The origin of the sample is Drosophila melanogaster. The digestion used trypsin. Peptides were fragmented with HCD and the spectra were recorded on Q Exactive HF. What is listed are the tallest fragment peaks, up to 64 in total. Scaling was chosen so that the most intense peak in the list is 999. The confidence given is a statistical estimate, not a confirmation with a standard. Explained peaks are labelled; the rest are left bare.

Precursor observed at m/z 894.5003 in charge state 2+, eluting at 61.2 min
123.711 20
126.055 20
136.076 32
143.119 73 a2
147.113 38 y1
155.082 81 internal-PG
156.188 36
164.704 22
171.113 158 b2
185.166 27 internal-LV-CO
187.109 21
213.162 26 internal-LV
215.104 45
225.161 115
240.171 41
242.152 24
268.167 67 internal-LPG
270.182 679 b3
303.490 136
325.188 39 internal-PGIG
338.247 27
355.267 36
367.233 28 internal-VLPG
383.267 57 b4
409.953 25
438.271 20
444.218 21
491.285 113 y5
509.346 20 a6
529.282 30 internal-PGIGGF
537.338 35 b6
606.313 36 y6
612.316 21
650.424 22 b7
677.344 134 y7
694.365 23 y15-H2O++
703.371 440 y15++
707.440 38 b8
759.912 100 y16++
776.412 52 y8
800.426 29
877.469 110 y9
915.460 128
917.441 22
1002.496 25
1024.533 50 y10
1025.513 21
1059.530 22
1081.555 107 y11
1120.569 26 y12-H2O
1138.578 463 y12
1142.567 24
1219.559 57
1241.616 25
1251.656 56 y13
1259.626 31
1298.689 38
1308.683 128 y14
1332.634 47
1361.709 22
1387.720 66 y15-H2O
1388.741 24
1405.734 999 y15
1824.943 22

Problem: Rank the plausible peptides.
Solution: {"GLVLPGIGGFTVADGSTVK": "firm, 99%"}

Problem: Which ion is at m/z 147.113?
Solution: The peak at m/z 147.113 is y1: the last residue (K), charge 1+.